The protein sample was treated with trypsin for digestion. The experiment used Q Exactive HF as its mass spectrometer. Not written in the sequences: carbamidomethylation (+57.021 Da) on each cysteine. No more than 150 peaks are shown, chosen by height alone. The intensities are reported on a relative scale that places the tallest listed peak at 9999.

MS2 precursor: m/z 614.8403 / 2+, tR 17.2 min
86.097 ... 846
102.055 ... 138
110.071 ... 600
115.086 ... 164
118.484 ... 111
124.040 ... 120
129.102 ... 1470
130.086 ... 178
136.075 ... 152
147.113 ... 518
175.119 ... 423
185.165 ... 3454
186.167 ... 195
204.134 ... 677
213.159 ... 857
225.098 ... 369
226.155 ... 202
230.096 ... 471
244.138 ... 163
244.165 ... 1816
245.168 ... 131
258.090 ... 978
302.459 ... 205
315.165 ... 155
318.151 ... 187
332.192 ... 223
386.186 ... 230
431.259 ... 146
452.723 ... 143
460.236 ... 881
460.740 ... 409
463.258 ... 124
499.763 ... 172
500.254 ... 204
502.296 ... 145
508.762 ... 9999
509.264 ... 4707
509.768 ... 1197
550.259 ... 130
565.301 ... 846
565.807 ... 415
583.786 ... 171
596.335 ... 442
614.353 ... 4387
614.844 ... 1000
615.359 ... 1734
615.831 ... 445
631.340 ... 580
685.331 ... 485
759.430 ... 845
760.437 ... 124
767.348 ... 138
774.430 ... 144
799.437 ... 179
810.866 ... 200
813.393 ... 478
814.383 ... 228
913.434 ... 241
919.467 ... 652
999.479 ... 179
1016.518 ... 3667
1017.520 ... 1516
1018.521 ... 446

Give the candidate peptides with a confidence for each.
#1 VLPCKEAVQGK	0.99

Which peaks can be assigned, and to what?
  508.762 y9(2+)
  509.264 y9(2+)+i
  1016.518 y9
  185.165 a2
  1017.520 y9+i
  129.102 y1-H2O
  509.768 y9(2+)+2i
  258.090 int(PC)
  460.236 y8(2+)
  213.159 b2
  86.097 immonium L/I
  565.301 y10(2+)
  759.430 y7
  204.134 y2
  919.467 y8
  631.340 y6
  147.113 y1
  685.331 int(PCKEAV)
  230.096 int(PC-CO)
  1018.521 y9+2i
  565.807 y10(2+)+i
  460.740 y8(2+)+i
  386.186 int(PCK)
  332.192 y3
  500.254 y9-NH3(2+)
  186.167 a2+i
  999.479 y9-NH3
  130.086 y1-NH3
  499.763 y9-H2O(2+)
  315.165 y3-NH3
  431.259 y4
  502.296 y5
  102.055 immonium E
  760.437 y7+i

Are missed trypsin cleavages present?
Cleavage was missed after K5, for a total of 1.